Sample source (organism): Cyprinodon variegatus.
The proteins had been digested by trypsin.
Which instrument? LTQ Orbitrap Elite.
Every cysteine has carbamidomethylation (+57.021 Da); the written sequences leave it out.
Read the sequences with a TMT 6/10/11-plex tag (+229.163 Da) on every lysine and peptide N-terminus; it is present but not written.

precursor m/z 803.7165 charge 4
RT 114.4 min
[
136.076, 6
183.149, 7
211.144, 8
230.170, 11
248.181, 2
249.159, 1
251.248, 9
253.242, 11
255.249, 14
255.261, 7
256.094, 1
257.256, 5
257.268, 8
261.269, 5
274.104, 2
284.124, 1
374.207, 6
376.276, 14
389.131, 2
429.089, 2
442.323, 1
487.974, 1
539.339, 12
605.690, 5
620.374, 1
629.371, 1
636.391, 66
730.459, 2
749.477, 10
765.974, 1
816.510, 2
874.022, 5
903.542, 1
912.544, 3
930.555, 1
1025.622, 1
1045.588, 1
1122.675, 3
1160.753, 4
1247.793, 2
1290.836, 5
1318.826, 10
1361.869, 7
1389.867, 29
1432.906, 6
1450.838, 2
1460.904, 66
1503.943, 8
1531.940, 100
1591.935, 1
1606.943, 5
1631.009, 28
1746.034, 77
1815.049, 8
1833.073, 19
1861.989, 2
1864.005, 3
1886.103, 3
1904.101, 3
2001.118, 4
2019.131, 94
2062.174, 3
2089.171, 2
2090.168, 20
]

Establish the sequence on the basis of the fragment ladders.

The precursor m/z of 803.7165 at charge 4+ translates to a neutral mass of 3210.837 Da.

y ions read from the C-terminal end; the starting point is water plus a proton (19.018):
y1 376.276: +357.258 = K(+229.16)
y2 539.339: +163.063 = Y
y3 636.391: +97.052 = P
y4 749.477: +113.086 = L/I
y5 912.544: +163.067 = Y
y6 1025.622: +113.078 = L/I
y7 1122.675: +97.053 = P
From the last y ion up to MH+: 2089.17 = residues left unassigned

The b series goes from the N-terminus, and its starting value is a proton (1.007):
b(n) 1160.753: +1159.746 = residues left unassigned
b(n) 1247.793: +87.040 = S
b(n) 1318.826: +71.033 = A
b(n) 1389.867: +71.041 = A
b(n) 1460.904: +71.037 = A
b(n) 1531.940: +71.036 = A
b(n) 1631.009: +99.069 = V
b(n) 1746.034: +115.025 = D
b(n) 1833.073: +87.039 = S
b(n) 1904.101: +71.028 = A
b(n) 2019.131: +115.030 = D
b(n) 2090.168: +71.037 = A

So far the sequence reads [gap 1159.746]SAAAAVDSADAPLYLPYK, with masses in place of the unread parts. L stands for leucine or isoleucine, which have the same mass.

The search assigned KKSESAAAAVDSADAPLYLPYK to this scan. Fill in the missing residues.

Gap 1159.746 -> (tmt)-K(tmt)K(tmt)SE (1159.753)
Peptide mass: 3210.831 Da (calculated).

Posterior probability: 99%
Assigned peaks: b9+ (1531.94); b14+ (2019.13); b11+ (1746.03); b8+ (1460.90); y3+ (636.39); b7+ (1389.87); b10+ (1631.01); b15+ (2090.17); b12+ (1833.07); y1+ (376.28); y2+ (539.34); cleaved tag (230.17); b6+ (1318.83); y4+ (749.48); b12-H2O+ (1815.05); a9+ (1503.94); PL internal (211.14); PL-CO internal (183.15); a7+ (1361.87); a8+ (1432.91); immonium Y (136.08); PLY internal (374.21); a6+ (1290.84); b14-H2O+ (2001.12); b4+ (1160.75); b13+ (1904.10); a15+ (2062.17); b13-H2O+ (1886.10); y5+ (912.54); y7+ (1122.68); b5+ (1247.79); DSAD internal (389.13); DSA internal (274.10); y6+ (1025.62); DSA-H2O internal (256.09); DAP internal (284.12); b15++ (1045.59)